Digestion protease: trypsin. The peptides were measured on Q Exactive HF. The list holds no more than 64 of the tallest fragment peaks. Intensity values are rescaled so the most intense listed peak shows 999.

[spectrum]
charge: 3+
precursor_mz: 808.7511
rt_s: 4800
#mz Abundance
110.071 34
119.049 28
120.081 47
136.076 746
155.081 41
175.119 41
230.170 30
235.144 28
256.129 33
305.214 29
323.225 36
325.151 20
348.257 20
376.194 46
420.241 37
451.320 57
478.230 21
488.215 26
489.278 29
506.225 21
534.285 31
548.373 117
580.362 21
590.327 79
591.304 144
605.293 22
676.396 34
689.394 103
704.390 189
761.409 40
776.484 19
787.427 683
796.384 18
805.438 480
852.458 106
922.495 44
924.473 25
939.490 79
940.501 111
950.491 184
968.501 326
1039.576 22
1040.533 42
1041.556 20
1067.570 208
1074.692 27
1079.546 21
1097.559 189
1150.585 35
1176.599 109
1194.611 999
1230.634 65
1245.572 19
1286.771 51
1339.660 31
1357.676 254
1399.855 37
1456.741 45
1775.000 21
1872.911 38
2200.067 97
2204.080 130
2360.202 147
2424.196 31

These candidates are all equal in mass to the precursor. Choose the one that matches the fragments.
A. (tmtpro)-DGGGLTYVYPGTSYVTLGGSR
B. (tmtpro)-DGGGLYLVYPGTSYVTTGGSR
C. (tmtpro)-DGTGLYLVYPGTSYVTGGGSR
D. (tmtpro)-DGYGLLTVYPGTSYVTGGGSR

Select A ((tmtpro)-DGGGLTYVYPGTSYVTLGGSR). Matched fragment ions of the b and y series: 20 for A, 6 for B, 4 for C and 4 for D.

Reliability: high
Marked peaks:
- 175.119: y1
- 376.194: y4
- 489.278: y5
- 590.327: y6
- 689.394: y7
- 852.458: y8
- 939.490: y9
- 1040.533: y10
- 1097.559: y11
- 1194.611: y12
- 1357.676: y13
- 1456.741: y14
- 420.241: b1
- 534.285: b3
- 591.304: b4
- 704.390: b5
- 805.438: b6
- 968.501: b7
- 1067.570: b8
- 1230.634: b9
- 1079.546: y11-H2O
- 1176.599: y12-H2O
- 1339.660: y13-H2O
- 787.427: b6-H2O
- 950.491: b7-H2O
- 676.396: a5
- 940.501: a7
- 1039.576: a8
- 155.081: internal PG
- 256.129: internal PGT
- 506.225: internal PGTSY
- 605.293: internal PGTSYV
- 136.076: Y immonium
- 305.214: whole tag